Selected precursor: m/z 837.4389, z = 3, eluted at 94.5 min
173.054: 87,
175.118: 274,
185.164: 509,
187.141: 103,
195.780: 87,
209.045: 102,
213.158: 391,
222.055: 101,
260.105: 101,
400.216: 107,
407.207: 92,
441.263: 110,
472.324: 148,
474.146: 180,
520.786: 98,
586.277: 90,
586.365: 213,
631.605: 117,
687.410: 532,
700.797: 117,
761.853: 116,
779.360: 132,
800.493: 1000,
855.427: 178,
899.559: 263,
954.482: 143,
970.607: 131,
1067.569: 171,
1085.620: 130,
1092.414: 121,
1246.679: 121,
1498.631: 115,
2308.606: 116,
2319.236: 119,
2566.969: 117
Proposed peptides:
* LVMLTC(cam)HVLADGDDAVLTNALLR [0.99]
Elemental formula: C108H184N30O34S2
Error: -3.3 ppm
Matched intensity: 67%
Protein: Zinc transporter ZitB (zitB, A0A0K2GFU5)
Species: Nitrospira moscoviensis
Fragment assignments: 173.054 = int DG, 175.118 = y1, 185.164 = a2, 213.158 = b2, 400.216 = int LTNA, 472.324 = y4, 586.365 = y5, 687.410 = y6, 761.853 = b14-H2O^2, 800.493 = y7, 855.427 = b7, 899.559 = y8, 954.482 = b8, 970.607 = y9, 1067.569 = b9, 1085.620 = y10

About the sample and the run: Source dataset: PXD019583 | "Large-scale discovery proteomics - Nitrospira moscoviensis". Organism: Nitrospira moscoviensis. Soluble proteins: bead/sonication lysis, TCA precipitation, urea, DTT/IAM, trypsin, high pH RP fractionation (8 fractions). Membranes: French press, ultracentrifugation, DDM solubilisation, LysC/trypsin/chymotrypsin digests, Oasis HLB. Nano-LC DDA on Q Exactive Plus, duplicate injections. Conditions of this sample: run type: fraction series; strain: M-1; genome: NZ_CP011801.1; material: cells; medium: NOB mineral salts medium with nitrite; setting: membrane bioreactor, steady state; extract: soluble protein fraction, high pH reversed-phase fractionated; fraction: high pH fraction 7. The peptides come from proteins digested with trypsin.